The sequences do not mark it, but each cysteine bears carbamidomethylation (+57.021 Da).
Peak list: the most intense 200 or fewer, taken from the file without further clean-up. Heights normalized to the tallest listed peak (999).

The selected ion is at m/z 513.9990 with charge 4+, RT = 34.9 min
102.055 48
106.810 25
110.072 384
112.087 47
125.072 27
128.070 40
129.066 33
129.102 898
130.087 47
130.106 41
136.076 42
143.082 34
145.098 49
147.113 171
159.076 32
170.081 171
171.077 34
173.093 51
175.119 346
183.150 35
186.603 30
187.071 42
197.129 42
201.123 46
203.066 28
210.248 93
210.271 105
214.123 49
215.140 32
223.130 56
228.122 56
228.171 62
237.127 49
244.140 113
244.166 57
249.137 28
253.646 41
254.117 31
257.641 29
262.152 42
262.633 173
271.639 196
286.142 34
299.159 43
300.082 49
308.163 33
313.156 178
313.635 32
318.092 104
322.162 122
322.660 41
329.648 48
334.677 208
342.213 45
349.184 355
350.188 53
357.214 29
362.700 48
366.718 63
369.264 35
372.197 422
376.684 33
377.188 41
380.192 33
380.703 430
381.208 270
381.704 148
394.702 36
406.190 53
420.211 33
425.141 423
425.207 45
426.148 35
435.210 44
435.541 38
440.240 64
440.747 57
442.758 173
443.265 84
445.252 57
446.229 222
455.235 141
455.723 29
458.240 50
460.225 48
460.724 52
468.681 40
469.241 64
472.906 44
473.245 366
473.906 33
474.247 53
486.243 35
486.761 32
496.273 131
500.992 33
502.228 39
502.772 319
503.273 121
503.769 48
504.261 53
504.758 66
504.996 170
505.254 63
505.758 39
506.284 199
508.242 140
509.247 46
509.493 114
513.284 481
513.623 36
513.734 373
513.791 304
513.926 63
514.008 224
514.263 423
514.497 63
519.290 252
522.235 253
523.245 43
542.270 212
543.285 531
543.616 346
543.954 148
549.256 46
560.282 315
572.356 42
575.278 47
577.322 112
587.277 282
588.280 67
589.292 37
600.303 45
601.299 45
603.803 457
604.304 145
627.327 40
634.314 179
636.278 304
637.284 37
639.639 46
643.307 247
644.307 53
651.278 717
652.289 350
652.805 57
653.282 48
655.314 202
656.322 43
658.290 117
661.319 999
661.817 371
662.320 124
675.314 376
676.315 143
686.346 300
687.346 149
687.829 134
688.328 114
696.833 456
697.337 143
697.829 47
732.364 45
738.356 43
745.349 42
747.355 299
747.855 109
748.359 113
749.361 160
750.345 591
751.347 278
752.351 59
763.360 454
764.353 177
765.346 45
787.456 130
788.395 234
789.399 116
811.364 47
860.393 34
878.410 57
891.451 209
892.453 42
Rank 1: RSQTSTADSDLKEDGISSR
Match confidence: 0.99
Mods: none | Molecular formula: C80H137N27O36 | Monoisotopic mass: 2051.9720 Da | Backbone bonds with an ion: 15 of 18 | Protein's organism: Homo sapiens
Matched peaks:
mz,ion
102.055,imm. E
112.087,imm. R-NH3
175.119,y1
186.603,b3(2+)
228.122,b4-H2O(2+)
237.127,b4(2+)
244.140,b2
262.152,y2
271.639,b5-H2O(2+)
300.082,int. DSD-H2O
318.092,int. DSD
322.162,b6-H2O(2+)
349.184,y3
350.188,y3 iso1
357.214,int. DLK
372.197,b3
445.252,a4
446.229,y8(2+)
455.235,b4-H2O
473.245,b4
474.247,b4 iso1
502.772,y9(2+)
503.273,y9(2+) iso1
509.493,precursor-H2O(4+)
519.290,y5
542.270,b5-H2O
560.282,b5
603.803,y11(2+)
604.304,y11(2+) iso1
634.314,y6
643.307,b6-H2O
644.307,b6-H2O iso1
652.805,y12-NH3(2+)
661.319,b6
662.320,b6 iso1
687.829,y13-H2O(2+)
688.328,y13-H2O(2+) iso1
696.833,y13(2+)
697.337,y13(2+) iso1
732.364,b7
738.356,y14-H2O(2+)
745.349,y7-H2O
747.355,y14(2+)
747.855,y14(2+) iso1
748.359,y14(2+) iso2
763.360,y7
891.451,y8
892.453,y8 iso1

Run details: Sample: Homo sapiens. Experimental condition: material: cultured breast cancer cells. Digestion protease: trypsin. Fragmented by HCD.